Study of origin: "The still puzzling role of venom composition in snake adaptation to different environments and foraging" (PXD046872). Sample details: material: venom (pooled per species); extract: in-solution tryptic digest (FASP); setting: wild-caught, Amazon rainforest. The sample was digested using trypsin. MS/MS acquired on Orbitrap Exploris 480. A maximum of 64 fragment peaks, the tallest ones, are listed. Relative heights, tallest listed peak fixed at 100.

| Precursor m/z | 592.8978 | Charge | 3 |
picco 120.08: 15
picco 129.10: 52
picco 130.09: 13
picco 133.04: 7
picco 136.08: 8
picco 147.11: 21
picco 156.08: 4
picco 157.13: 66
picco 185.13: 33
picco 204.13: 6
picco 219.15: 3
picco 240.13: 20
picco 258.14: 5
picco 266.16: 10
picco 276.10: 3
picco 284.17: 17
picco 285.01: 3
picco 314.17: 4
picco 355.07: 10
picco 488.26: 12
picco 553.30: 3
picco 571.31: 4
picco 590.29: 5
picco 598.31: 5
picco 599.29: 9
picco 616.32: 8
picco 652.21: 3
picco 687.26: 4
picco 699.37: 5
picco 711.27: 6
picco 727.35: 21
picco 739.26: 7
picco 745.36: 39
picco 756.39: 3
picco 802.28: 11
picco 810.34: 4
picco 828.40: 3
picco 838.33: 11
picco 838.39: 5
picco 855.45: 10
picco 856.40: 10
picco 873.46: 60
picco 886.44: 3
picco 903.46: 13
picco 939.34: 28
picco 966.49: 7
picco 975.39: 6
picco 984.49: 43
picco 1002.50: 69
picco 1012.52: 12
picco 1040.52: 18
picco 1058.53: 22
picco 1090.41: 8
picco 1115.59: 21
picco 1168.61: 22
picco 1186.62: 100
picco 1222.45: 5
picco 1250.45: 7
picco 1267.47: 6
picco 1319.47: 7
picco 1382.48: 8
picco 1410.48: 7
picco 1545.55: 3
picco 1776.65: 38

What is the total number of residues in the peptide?
13 amino acid residues.

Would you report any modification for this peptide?
Reportable modification: yes; carbamidomethylation on C3, carbamidomethylation on C4, carbamidomethylation on C9 and carbamidomethylation on C10.

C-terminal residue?
Lysine (K)

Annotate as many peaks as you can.
- Imm-F, 120.08
- y1-18, 129.10
- y1-17, 130.09
- Imm-C(cam), 133.04
- Imm-Y, 136.08
- y1, 147.11
- y2, 204.13
- y5, 687.26
- a5, 711.27
- b5, 739.26
- y6, 802.28
- a6, 810.34
- b6, 838.33
- y7, 939.34
- b7, 975.39
- b8, 1090.41
- a9, 1222.45
- b9, 1250.45
- a10, 1382.48
- b10, 1410.48

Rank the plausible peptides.
DRC[Carbamidomethyl]C[Carbamidomethyl]FVHDC[Carbamidomethyl]C[Carbamidomethyl]YGK
Confidence: probable

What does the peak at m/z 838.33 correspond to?
Ion: b6. m/z: 838.33. Corresponds to the first 6 residues (DRCCFV), charge 1+.

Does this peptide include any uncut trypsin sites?
Count: 1. Location: after R2.

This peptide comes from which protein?
Acidic phospholipase A2 braziliase-II (Fragments) (P0DUN4, Bothrops brazili), residues 41 to 53 (not unique: other genes encoding it, 7).